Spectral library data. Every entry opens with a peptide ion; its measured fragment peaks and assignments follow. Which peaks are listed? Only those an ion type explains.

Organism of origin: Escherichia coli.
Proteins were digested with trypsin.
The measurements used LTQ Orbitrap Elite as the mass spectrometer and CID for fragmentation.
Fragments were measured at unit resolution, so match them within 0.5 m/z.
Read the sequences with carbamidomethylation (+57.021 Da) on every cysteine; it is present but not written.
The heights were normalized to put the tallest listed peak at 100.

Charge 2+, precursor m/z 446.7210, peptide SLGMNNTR
```
173.0, 71 = a2
174.9, 7 = y1
200.9, 45 = b2
229.9, 3 = a3
258.0, 9 = b3
276.1, 4 = y2
389.1, 5 = b4
437.7, 14 = p-18^2
504.1, 19 = y4
505.0, 2 = y4 isotope
635.2, 6 = y5
692.3, 100 = y6
693.2, 16 = y6 isotope
```
How sure: 0.99

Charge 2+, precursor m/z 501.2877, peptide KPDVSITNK
```
146.9, 61 = y1
208.9, 42 = b2-17
226.0, 100 = b2
331.1, 24 = y6^2
341.3, 25 = b3
412.1, 14 = a4
440.3, 20 = b4
544.2, 17 = y5-18
562.2, 18 = y5
661.3, 21 = y6
776.3, 25 = y7
873.3, 66 = y8
874.4, 23 = y8 isotope
```
How sure: 0.99

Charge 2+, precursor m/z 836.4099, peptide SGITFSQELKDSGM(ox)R
```
322.2, 11 = y2
341.0, 26 = b4-18
359.0, 31 = b4
379.2, 12 = y3
466.2, 95 = y4
467.2, 18 = y4 isotope
478.2, 12 = a5
488.4, 12 = b5-18
581.0, 85 = y5
593.3, 18 = b6
707.9, 30 = y12^2
709.4, 33 = y6
822.3, 59 = y7
951.4, 46 = y8
952.4, 17 = y8 isotope
963.4, 15 = b9
1079.5, 13 = y9
1166.4, 61 = y10
1167.5, 19 = y10 isotope
1206.6, 100 = b11
```
How sure: 0.99

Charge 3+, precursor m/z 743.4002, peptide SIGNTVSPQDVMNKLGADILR
```
354.1, 30 = b4-18
401.2, 36 = y3
455.2, 44 = b5-18
473.4, 41 = b5
516.3, 25 = y4
572.2, 32 = b6
587.5, 18 = y5
641.3, 37 = b7-18
644.2, 42 = y6
757.5, 23 = y7
785.2, 74 = y14^2
829.1, 58 = y15^2
878.7, 35 = y16^2
1014.7, 100 = y19^2
```
How sure: 0.99